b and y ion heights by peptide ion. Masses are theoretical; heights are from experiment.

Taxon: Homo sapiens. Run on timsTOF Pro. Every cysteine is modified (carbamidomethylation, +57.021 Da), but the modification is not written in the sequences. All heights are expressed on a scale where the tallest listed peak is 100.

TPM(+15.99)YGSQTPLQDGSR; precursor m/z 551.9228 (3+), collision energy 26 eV
281.633;45 <y5++>
319.172;37 <y3>
346.143;35 <b3>
386.701;44 <y7++>
434.199;54 <y4>
437.225;39 <y8++>
509.206;38 <b4>
562.258;100 <y5>
566.228;43 <b5>
653.260;16 <b6>
675.342;44 <y6>
772.395;83 <y7>
781.319;42 <b7>
873.442;32 <y8>
882.366;35 <b8>

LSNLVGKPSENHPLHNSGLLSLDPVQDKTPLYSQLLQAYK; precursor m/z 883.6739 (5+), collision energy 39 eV
255.140;100 <y4++>
315.166;51 <b3>
368.224;40 <y6++>
381.213;21 <y3>
428.250;26 <b4>
475.769;63 <y8++>
509.272;61 <y4>
557.301;89 <y9++>
570.306;33 <b11++>
584.340;20 <b6>
622.356;34 <y5>
662.369;61 <y11++>
687.362;42 <b13++>
735.440;9 <y6>
812.434;40 <b15++>
863.499;78 <y7>
898.483;58 <y15++>
912.971;60 <b17++>
941.482;21 <b18++>
948.017;42 <y16++>
950.531;49 <y8>
996.544;44 <y17++>
998.024;41 <b19++>
1054.057;32 <y18++>
1054.566;53 <b20++>
1110.599;24 <y19++>
1154.115;49 <y20++>
1154.624;39 <b22++>
1212.137;29 <b23++>
1276.664;37 <b12>

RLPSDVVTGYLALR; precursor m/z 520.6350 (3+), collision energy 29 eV
472.324;38 <y4>
569.304;51 <b5>
635.388;100 <y5>
668.373;67 <b6>
692.409;61 <y6>
767.441;13 <b7>
793.457;43 <y7>
892.525;74 <y8>

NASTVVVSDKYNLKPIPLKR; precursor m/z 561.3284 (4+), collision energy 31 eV
303.214;36 <y2>
362.247;21 <y6++>
416.298;23 <y3>
513.351;100 <y4>
539.858;16 <y9++>
572.304;17 <b6>
621.390;21 <y10++>
626.435;28 <y5>
671.372;16 <b7>
685.438;26 <y11++>
723.488;100 <y6>
742.951;34 <y12++>
758.404;31 <b8>
760.409;13 <b14++>
786.467;30 <y13++>
836.001;48 <y14++>
851.583;29 <y7>
873.431;11 <b9>
885.535;17 <y15++>
935.070;20 <y16++>
964.667;19 <y8>
1078.709;10 <y9>
1241.773;10 <y10>

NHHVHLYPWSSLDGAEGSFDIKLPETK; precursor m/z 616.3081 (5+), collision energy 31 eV
369.693;79 <b6++>
389.168;58 <b3>
474.256;63 <y4>
488.236;53 <b4>
587.340;41 <y5>
625.295;65 <b5>
682.359;98 <y12++>
715.435;85 <y6>
738.379;58 <b6>
746.388;100 <y14++>
803.902;59 <y15++>
828.519;75 <y7>
901.443;56 <b7>
943.546;36 <y8>
1177.646;60 <y10>